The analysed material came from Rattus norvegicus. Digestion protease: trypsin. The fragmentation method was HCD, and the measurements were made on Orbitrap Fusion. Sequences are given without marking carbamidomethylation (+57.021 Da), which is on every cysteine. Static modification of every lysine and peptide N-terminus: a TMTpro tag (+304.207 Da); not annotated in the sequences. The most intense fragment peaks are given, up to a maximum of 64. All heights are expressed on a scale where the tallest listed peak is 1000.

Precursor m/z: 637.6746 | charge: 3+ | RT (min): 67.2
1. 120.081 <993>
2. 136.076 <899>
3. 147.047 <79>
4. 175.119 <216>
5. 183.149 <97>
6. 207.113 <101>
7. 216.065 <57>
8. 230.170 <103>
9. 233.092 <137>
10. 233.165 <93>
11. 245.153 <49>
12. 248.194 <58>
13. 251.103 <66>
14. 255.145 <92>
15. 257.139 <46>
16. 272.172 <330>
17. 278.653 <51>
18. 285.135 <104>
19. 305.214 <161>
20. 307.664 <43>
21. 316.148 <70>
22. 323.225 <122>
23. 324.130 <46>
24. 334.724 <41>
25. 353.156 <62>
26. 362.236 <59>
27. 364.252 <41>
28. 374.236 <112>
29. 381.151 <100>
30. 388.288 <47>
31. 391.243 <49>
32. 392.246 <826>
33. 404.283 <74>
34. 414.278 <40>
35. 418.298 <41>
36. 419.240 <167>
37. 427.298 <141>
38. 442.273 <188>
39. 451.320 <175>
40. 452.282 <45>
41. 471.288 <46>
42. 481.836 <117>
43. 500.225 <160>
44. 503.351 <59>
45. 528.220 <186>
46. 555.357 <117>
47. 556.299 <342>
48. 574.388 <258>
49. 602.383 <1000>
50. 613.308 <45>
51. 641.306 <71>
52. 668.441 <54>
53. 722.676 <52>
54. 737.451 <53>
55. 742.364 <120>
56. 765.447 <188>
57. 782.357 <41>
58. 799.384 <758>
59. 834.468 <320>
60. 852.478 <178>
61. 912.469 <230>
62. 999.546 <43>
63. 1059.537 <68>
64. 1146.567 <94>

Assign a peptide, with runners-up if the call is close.
SPIYSFIGGEHFPR
Assignment confidence: very strong, 99%

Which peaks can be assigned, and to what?
- 120.081: imm(F)
- 136.076: imm(Y)
- 175.119: y1
- 233.092: int(YS-18)
- 251.103: int(YS)
- 255.145: y2-17
- 257.139: int(HF-28)
- 272.172: y2
- 278.653: y4(2+)
- 285.135: int(HF)
- 305.214: intact tag
- 324.130: int(GEH)
- 364.252: a1
- 381.151: int(GGEH)
- 392.246: b1
- 419.240: y3
- 471.288: b2-18
- 556.299: y4
- 574.388: a3
- 602.383: b3
- 737.451: a4
- 742.364: y6
- 765.447: b4
- 782.357: y7-17
- 799.384: y7
- 834.468: b5-18
- 852.478: b5
- 912.469: y8
- 999.546: b6
- 1059.537: y9
- 1146.567: y10

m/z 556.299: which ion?
The identity of the m/z 556.299 peak is y4: the last 4 residues (HFPR), charge 1+.